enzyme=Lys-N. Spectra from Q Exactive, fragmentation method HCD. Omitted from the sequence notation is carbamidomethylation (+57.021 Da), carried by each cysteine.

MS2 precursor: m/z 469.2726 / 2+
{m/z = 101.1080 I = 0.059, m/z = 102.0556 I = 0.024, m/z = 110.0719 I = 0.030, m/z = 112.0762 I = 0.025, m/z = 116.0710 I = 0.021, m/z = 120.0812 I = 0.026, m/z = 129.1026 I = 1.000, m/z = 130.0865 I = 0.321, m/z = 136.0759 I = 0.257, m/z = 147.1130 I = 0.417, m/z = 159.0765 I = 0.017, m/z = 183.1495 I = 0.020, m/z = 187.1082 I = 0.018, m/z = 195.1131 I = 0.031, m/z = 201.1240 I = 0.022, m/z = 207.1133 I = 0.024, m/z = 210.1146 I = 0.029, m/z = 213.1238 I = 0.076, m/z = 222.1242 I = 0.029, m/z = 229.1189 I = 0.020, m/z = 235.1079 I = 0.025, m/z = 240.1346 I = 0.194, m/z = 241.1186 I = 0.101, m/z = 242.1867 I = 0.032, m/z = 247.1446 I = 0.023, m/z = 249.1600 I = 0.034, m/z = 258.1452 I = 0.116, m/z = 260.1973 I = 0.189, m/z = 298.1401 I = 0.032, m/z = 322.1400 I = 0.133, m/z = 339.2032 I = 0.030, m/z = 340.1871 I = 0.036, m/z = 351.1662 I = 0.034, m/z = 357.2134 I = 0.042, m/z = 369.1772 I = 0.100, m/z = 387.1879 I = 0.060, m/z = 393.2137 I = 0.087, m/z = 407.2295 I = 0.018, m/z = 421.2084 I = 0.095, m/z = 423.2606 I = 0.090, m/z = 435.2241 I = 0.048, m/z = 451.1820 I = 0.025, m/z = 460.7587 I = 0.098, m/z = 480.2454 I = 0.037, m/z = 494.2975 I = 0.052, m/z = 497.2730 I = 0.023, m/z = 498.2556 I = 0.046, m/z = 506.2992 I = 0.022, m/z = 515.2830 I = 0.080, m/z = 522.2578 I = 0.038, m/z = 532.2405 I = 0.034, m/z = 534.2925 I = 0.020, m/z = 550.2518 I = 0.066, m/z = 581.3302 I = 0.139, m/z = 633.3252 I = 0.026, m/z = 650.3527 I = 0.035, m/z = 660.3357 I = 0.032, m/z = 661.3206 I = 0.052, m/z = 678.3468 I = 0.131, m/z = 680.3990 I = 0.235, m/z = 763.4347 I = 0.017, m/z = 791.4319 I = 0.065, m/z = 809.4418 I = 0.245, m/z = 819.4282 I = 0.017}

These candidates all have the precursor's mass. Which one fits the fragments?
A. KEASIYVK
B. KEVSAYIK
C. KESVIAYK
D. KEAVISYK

Selected: B, KEVSAYIK.

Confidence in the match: 99%
Ions assigned:
ion	m/z
a1	101.1080
Imm-E	102.0556
y1-H2O	129.1026
y1-NH3	130.0865
Imm-Y	136.0759
y1	147.1130
internal SA	159.0765
internal VS	187.1082
internal EV-CO	201.1240
internal AY-CO	207.1133
internal EV	229.1189
internal AY	235.1079
b2-H2O	240.1346
b2-NH3	241.1186
y2-H2O	242.1867
b2	258.1452
y2	260.1973
internal SAY	322.1400
b3-H2O	339.2032
b3-NH3	340.1871
b3	357.2134
internal EVSA	387.1879
internal VSAY	421.2084
y3	423.2606
internal SAYI	435.2241
precursor-NH3++	460.7587
y4	494.2975
b5-H2O	497.2730
b5-NH3	498.2556
b5	515.2830
y5	581.3302
a6	650.3527
b6-H2O	660.3357
b6-NH3	661.3206
b6	678.3468
y6	680.3990
a7	763.4347
b7	791.4319
y7	809.4418